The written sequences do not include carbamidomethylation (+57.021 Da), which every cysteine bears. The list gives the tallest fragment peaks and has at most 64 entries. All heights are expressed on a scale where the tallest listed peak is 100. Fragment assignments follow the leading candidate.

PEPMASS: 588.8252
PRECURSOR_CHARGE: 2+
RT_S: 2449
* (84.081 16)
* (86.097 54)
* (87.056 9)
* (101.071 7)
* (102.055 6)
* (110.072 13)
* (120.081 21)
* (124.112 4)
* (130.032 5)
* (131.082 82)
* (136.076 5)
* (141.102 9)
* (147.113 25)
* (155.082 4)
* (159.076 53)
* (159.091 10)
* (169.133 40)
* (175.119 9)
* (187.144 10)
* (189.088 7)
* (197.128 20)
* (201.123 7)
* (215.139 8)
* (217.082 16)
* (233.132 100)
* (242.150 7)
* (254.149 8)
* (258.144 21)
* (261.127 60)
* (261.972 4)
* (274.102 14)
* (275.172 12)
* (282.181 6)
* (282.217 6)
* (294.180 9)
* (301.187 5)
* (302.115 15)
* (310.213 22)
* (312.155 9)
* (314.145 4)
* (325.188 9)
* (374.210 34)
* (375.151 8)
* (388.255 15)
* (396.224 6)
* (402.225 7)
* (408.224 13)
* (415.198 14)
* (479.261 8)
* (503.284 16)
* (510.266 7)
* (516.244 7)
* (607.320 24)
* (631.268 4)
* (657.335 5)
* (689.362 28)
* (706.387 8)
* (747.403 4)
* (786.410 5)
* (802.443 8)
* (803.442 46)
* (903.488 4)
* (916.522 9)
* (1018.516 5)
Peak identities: y1 (147.113), y2 (294.180), y3 (408.224), y4 (479.261), y6 (607.320), y7 (706.387), y8 (803.442), y8++ (402.225), y9 (916.522), b2 (261.127), b3 (374.210), y7-NH3 (689.362), y8-NH3 (786.410), b2-CH4SO (197.128), b3-CH4SO (310.213), a2 (233.132), int PVG (254.149), int GAAN (314.145), int PVGA (325.188), int PVGAA (396.224), int PVGAAN (510.266), K-NH3 immonium (84.081), L/I immonium (86.097), N immonium (87.056), F immonium (120.081)
Likeliest peptide: M[Oxidation]ILPVGAANFK
Confidence in the match: confident, 99%
Modified residues: oxidation on M1
Intensity explained: 53%
Cleavages seen: 8 of 10
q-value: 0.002
Neutral mass: 1175.636 Da
Residues the ladder does not order: M1-I2, G6-A7

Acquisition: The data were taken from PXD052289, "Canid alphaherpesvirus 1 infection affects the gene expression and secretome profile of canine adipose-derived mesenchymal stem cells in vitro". Taxonomy: Canis lupus familiaris. The digesting enzyme was trypsin. Acquired on Q Exactive Plus.